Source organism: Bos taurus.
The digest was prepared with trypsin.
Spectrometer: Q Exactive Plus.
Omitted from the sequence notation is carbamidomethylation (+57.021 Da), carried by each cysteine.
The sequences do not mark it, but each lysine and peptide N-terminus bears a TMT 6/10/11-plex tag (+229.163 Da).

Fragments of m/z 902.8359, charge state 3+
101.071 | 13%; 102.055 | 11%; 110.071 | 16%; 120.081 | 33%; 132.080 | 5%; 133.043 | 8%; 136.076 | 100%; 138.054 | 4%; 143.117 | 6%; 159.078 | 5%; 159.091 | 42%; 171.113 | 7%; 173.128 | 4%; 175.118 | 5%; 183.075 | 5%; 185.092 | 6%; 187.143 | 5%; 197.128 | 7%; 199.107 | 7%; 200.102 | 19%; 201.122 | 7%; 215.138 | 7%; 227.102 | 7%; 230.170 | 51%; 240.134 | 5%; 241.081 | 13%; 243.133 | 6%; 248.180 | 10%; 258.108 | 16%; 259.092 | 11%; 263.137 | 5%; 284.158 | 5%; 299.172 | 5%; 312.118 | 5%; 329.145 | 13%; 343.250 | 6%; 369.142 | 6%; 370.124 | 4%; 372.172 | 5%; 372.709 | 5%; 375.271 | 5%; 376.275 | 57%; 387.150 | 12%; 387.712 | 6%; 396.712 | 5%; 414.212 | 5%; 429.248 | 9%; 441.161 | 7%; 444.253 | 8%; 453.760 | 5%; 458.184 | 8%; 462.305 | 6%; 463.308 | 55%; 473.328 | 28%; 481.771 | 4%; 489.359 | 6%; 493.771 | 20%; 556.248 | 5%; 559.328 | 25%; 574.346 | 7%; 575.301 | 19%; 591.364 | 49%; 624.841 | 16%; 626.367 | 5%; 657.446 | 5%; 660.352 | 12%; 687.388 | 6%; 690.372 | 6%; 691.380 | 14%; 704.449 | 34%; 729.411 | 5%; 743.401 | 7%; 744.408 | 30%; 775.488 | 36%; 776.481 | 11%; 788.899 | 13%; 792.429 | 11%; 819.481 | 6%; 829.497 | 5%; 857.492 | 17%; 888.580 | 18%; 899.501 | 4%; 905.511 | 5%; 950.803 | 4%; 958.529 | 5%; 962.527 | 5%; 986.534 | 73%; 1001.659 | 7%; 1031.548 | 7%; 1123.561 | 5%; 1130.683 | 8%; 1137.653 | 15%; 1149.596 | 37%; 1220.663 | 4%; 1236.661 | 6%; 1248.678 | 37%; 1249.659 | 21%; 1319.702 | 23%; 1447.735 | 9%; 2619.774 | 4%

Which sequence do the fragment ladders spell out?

For the precursor at m/z 902.8359 in charge state 3+, the neutral mass is 2705.486 Da.

For the y series, read from the C-terminus and start from water plus a proton (19.018):
y1 376.275: +357.257 = K(+229.16)
y2 463.308: +87.033 = S
y3 591.364: +128.056 = Q
y4 704.449: +113.085 = L/I
y5 775.488: +71.039 = A
y6 888.580: +113.092 = L/I
y7 1001.659: +113.079 = L/I
Delta mass, final y ion to intact peptide (MH+): 1704.83 = residues not identified by this step

b series, read from the N-terminus, beginning at a proton (1.007):
b1 343.250: +342.243 = L/I with the terminal +229.16
b3 559.328: +216.078 = a gap that may be D + T, or E + S (this step gives no order)
b4 687.388: +128.060 = Q
b5 744.408: +57.020 = G
b6 857.492: +113.084 = L/I
b7 986.534: +129.042 = E
b8 1149.596: +163.062 = Y
b9 1248.678: +99.082 = V
b10 1319.702: +71.024 = A

Joining the ladders at b 1319.702 and y 1001.659: 386.14 = residues not identified by this step

These steps get as far as L<gap 216.078>QGLEYVA<gap 386.14>LLALQSK, leaving the gaps open. Read L as L or I.

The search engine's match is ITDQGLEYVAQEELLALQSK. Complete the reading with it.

TD weighs 216.075, for the gap of 216.078.
QEE weighs 386.144, for the gap of 386.14.
The whole peptide comes to 2705.489 Da, against 2705.486 measured.

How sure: near certain, 99%
Peak identities: imm Y (136.076), b7 (986.534), y1 (376.275), y2 (463.308), tag ion (230.170), y3 (591.364), b9 (1248.678), b8 (1149.596), y5 (775.488), y4 (704.449), b5 (744.408), b3 (559.328), b10 (1319.702), int(AQ) (200.102), y6 (888.580), b6 (857.492), int(QE) (258.108), int(AQE) (329.145), int(EE-H2O) (241.081), imm Q (101.071), int(QEE) (387.150), imm E (102.055), int(EE) (259.092), int(AQEE) (458.184), int(GL) (171.113), y3-NH3 (574.346), int(LE-CO) (215.138), y7 (1001.659), int(QEE-H2O) (369.142), b4 (687.388), int(LE) (243.133), b1 (343.250), int(GL-CO) (143.117), int(QGL) (299.172), int(YV) (263.137), a6 (829.497), a9 (1220.663)